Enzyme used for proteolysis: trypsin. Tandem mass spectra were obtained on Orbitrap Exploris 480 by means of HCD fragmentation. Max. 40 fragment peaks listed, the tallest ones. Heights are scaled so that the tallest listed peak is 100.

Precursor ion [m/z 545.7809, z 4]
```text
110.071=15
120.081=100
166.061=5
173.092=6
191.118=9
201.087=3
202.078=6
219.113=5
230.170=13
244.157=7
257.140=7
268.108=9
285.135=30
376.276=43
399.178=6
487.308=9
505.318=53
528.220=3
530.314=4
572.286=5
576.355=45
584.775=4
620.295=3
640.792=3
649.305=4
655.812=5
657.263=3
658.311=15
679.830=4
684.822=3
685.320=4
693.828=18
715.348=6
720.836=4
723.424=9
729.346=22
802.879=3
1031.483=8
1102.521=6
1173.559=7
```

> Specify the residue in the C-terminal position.
Lysine (K)

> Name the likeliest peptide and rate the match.
1) FHNEEEK[+229.1629]GDAAFAEK[+229.1629] (high, 99%)

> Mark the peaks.
376.276,y1
505.318,y2
576.355,y3
723.424,y4
285.135,b2
399.178,b3
528.220,b4
657.263,b5
572.286,b7(2+)
658.311,b9(2+)
693.828,b10(2+)
729.346,b11(2+)
802.879,b12(2+)
487.308,y2-18
244.157,y2-18(2+)
649.305,b9-18(2+)
684.822,b10-18(2+)
685.320,b10-17(2+)
720.836,b11-17(2+)
257.140,a2
173.092,int AE-28
191.118,int AF-28
201.087,int AE
219.113,int AF
530.314,int K[+229.1629]GD
110.071,imm. H
120.081,imm. F
230.170,tag ion

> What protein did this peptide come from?
Phosphoglycerate kinase (pgk, A0A411DS32, Chryseobacterium indologenes), residues 118 to 132.